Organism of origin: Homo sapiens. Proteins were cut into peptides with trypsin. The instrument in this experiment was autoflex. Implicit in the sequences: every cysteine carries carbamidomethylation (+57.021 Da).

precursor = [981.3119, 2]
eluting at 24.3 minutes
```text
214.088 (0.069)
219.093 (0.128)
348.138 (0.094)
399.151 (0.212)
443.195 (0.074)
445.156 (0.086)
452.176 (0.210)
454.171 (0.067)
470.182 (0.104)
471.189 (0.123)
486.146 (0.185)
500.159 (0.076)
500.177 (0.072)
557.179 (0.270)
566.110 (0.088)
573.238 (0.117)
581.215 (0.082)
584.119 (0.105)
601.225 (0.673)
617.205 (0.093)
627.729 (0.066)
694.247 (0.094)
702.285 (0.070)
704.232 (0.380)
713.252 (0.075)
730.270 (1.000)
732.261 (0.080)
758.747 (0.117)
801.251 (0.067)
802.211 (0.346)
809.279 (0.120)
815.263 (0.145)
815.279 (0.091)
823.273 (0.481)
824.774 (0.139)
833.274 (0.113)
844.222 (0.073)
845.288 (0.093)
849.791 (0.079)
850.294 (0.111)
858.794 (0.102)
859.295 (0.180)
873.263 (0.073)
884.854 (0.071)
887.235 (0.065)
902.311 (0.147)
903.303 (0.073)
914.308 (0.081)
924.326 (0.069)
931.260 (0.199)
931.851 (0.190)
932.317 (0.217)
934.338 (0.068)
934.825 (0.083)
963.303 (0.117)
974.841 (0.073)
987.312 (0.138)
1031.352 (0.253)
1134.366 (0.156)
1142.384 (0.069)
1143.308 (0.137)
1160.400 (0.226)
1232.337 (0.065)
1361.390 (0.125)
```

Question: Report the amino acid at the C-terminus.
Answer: E = glutamate.

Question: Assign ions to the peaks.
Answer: 219.093 = y2 +AE, 348.138 = y3 +E, 802.211 = y7, 931.260 = y8 +E, 1232.337 = y11 +DGE, 1361.390 = y12 +E, 399.151 = b4, 470.182 = b5 +A, 601.225 = b6 +M, 730.270 = b7 +E, 845.288 = b8 +D, 902.311 = b9 +G, 1031.352 = b10 +E, 1160.400 = b11 +E, 445.156 = y4-H2O, 704.232 = y7-H3PO4, 833.274 = y8-H3PO4, 1134.366 = y11-H3PO4, 452.176 = b5-H2O, 1142.384 = b11-H2O, 932.317 = prec-H3PO4^2

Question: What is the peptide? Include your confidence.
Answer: GPDEAMEDGEEGS(ph)DDEAE, 99%